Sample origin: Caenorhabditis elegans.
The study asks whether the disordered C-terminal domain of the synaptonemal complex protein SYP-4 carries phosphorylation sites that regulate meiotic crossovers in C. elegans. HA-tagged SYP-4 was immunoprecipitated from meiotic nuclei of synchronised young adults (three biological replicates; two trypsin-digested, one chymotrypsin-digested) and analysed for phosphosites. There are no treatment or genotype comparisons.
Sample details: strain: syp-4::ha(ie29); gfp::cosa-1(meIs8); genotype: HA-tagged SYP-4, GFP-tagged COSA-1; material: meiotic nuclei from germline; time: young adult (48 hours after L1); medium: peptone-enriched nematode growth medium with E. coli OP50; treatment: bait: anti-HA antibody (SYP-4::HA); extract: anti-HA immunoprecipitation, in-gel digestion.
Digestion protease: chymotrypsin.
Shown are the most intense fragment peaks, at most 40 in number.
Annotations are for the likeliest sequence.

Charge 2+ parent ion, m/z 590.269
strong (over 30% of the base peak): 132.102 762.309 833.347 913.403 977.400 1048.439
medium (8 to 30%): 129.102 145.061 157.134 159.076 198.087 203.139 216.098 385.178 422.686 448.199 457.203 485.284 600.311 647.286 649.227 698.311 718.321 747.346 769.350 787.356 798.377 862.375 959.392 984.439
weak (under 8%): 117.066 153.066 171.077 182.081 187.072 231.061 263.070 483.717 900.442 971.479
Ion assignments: 132.102 [y1], 203.139 [y2], 145.061 [b2], 216.098 [b3], 485.284 [b5], 600.311 [b6], 747.346 [b7], 862.375 [b8], 977.400 [b9], 1048.439 [b10], 787.356 [y7-CH4SO], 833.347 [y7-H2O], 900.442 [y8-CH4SO], 971.479 [y9-CH4SO], 198.087 [b3-H2O], 798.377 [b8-CH4SO], 422.686 [b8-H2O++], 913.403 [b9-CH4SO], 959.392 [b9-H2O], 984.439 [b10-CH4SO], 117.066 [a2], 159.076 [int. SA], 187.072 [int. DA], 231.061 [int. DD], 263.070 [int. DM(ox)]
Best match: GSALRDM(ox)DDAL
Match probability: 99%
Could also be: none
Elemental formula: C46H78N14O20S
Explained intensity: 76%
Cleavages seen: 8 of 10
From protein: Pescadillo homolog (lpd-7, Q95Y89)
Position in protein: 128-138
Neutral mass: 1178.523 Da
Order not shown by the fragments: G1-S2, L4-R5